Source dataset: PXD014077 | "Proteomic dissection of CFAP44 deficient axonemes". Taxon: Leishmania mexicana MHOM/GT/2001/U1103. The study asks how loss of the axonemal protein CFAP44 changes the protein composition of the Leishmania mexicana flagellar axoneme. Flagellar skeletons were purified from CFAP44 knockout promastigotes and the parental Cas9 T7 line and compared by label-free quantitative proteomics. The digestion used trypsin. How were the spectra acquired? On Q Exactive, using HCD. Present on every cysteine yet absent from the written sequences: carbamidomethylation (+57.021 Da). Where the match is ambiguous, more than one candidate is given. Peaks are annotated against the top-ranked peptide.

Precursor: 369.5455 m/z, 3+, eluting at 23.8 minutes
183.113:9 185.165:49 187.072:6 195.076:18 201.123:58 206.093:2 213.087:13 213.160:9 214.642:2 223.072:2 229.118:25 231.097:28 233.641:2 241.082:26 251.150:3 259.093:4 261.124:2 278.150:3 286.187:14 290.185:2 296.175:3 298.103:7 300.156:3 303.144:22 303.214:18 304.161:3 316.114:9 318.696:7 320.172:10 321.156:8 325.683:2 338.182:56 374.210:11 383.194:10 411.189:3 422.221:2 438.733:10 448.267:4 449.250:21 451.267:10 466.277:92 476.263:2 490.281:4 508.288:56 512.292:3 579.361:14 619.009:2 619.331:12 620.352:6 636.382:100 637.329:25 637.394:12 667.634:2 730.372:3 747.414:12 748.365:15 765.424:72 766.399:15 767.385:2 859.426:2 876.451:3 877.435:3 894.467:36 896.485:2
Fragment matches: 185.165 a(2) | 187.072 int EG | 201.123 int VE-CO | 213.160 b(2) | 229.118 int VE | 231.097 int EE-CO | 233.641 y(3)++ | 241.082 int EE-H2O | 259.093 int EE | 286.187 y(2)-NH3 | 290.185 y(4)++ | 298.103 int EEG-H2O | 300.156 int EGI | 303.214 y(2) | 316.114 int EEG | 318.696 y(5)++ | 320.172 int YR | 374.210 y(6)-H2O++ | 438.733 y(7)-H2O++ | 448.267 y(3)-H2O | 449.250 y(3)-NH3 | 466.277 y(3) | 579.361 y(4) | 636.382 y(5) | 747.414 y(6)-H2O | 765.424 y(6) | 876.451 y(7)-H2O | 877.435 y(7)-NH3 | 894.467 y(7)
Sequence: LVEEGIYRK, probability 0.99
PTMs: none
Monoisotopic mass: 1105.6132 Da
Mass error: +1.4 ppm
Bonds covered: 6 of 8
Species: Leishmania mexicana
Precursor neutral mass: 1105.615 Da